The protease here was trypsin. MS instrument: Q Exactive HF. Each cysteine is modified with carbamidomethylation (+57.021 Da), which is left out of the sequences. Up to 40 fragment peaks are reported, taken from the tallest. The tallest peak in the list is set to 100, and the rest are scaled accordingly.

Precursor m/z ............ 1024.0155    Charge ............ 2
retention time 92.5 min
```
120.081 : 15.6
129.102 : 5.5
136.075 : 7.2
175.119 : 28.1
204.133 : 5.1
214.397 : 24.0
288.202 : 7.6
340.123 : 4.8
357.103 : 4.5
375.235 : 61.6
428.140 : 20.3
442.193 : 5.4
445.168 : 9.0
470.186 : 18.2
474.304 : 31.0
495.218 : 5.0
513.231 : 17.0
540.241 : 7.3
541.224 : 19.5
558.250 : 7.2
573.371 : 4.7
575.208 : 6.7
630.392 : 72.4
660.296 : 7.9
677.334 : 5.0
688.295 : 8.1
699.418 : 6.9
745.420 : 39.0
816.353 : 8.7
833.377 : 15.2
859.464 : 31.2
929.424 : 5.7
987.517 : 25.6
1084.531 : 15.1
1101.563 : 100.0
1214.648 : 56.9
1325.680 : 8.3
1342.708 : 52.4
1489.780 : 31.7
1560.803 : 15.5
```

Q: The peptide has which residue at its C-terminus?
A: R, arginine.

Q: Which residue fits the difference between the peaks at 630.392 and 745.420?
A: The gap equals 115.028 and corresponds to asparagine (N) with deamidation, which has a residue mass of 115.027.

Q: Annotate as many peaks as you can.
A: 175.119 = y_1; 288.202 = y_2; 375.235 = y_3; 474.304 = y_4; 573.371 = y_5; 630.392 = y_6; 745.420 = y_7; 859.464 = y_8; 987.517 = y_9; 1101.563 = y_10; 1214.648 = y_11; 1342.708 = y_12; 1489.780 = y_13; 1560.803 = y_14; 558.250 = b_6; 833.377 = b_8; 1084.531 = y_10-NH3; 1325.680 = y_12-NH3; 470.186 = b_5-NH3; 540.241 = b_6-H2O; 541.224 = b_6-NH3; 688.295 = b_7-NH3; 816.353 = b_8-NH3; 120.081 = F immonium

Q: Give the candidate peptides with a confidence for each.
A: {"LSGDNAFQINQNN(+0.98)GVVSLR": "99%"}

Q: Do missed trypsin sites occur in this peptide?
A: Zero.

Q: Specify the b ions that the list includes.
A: b6 and b8.

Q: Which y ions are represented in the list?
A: y1, y2, y3, y4, y5, y6, y7, y8, y9, y10, y11, y12, y13 and y14.

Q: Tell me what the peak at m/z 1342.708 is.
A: The annotation at m/z 1342.708 is y_12, which stands for the last 12 residues (QINQNNGVVSLR), charge 1+.